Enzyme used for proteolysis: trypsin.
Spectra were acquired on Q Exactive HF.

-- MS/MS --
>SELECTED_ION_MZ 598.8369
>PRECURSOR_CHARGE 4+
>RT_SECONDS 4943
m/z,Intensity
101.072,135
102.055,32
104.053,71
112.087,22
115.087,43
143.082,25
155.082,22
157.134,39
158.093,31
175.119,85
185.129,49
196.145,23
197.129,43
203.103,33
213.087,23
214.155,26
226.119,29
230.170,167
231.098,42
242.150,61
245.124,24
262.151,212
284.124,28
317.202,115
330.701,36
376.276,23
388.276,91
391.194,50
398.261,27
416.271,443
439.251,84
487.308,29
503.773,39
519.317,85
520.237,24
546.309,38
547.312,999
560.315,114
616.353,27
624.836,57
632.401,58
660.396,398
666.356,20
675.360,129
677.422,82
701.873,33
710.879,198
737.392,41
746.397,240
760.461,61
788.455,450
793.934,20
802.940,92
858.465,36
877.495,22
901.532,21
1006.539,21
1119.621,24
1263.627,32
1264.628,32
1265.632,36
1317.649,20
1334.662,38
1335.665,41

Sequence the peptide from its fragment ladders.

The precursor ion (m/z 598.8369, charge 4+) has a neutral mass of 2391.318 Da.

y series, read from the C-terminus, beginning at water plus a proton (19.018):
y1 175.119: +156.101 = R
y2 262.151: +87.032 = S
y3 391.194: +129.043 = E
y4 520.237: +129.043 = E
y5 877.495: +357.258 = K(+229.16)
y6 1006.539: +129.044 = E
y7 1119.621: +113.082 = L/I
Last y -> MH+ (whole peptide): 1272.70 = an unresolved gap

In the b series, reading runs from the N-terminus and begins at a proton (1.007):
b1 317.202: +316.195 = S with the terminal +229.16
b2 416.271: +99.069 = V
b3 547.312: +131.041 = M
b4 660.396: +113.084 = L/I
b5 788.455: +128.059 = Q
b6 901.532: +113.077 = L/I

b 901.532 plus y 1119.621 differs from the neutral mass plus two protons by 372.18 = an unresolved gap

These steps get as far as [TMT6plex]-SVMLQL(372.18 Da)LEK[TMT6plex]EESR, leaving the gaps open. Any L could be I.

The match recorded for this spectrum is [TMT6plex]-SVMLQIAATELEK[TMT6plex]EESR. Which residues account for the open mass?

AATE accounts for the 372.18 gap (calc. 372.164).
The whole peptide comes to 2391.309 Da, against 2391.318 measured.

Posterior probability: 0.99
Ions assigned:
m/z 101.072: imm. Q
m/z 102.055: imm. E
m/z 104.053: imm. M
m/z 112.087: imm. R-NH3
m/z 115.087: internal AA-CO
m/z 143.082: internal AA
m/z 157.134: internal IA-CO
m/z 158.093: y1-NH3
m/z 175.119: y1
m/z 185.129: internal IA
m/z 203.103: internal TE-CO
m/z 213.087: internal TE-H2O
m/z 214.155: internal LQ-CO
m/z 230.170: whole tag
m/z 231.098: internal TE
m/z 242.150: internal LQ
m/z 245.124: y2-NH3
m/z 262.151: y2
m/z 317.202: b1
m/z 388.276: a2
m/z 391.194: y3
m/z 398.261: b2-H2O
m/z 416.271: b2
m/z 439.251: y5^2+
m/z 487.308: internal EK[TMT6plex]
m/z 503.773: y6^2+
m/z 519.317: a3
m/z 520.237: y4
m/z 547.312: b3
m/z 560.315: y7^2+
m/z 616.353: internal EK[TMT6plex]E
m/z 624.836: y8^2+
m/z 632.401: a4
m/z 660.396: b4
m/z 666.356: y9-H2O^2+
m/z 675.360: y9^2+
m/z 701.873: y10-H2O^2+
m/z 710.879: y10^2+
m/z 737.392: y11-H2O^2+
m/z 746.397: y11^2+
m/z 760.461: a5
m/z 788.455: b5
m/z 793.934: y12-H2O^2+
m/z 802.940: y12^2+
m/z 877.495: y5
m/z 901.532: b6
m/z 1006.539: y6
m/z 1119.621: y7